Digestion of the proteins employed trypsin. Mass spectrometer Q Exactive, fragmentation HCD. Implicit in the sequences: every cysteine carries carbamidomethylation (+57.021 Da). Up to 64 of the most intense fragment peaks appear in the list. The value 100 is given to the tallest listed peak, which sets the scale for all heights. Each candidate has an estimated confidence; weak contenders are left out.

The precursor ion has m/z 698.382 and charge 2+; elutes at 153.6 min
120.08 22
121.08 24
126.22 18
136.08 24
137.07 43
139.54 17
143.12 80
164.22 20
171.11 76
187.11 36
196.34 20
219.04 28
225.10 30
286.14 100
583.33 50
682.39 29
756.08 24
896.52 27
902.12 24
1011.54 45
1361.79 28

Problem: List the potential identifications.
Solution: GLDVDTLVVSHIQ, very strong

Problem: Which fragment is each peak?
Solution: 583.33 -> y5 | 682.39 -> y6 | 896.52 -> y8 | 1011.54 -> y9 | 171.11 -> b2 | 286.14 -> b3 | 143.12 -> a2 | 187.11 -> int(VS) | 225.10 -> int(SH)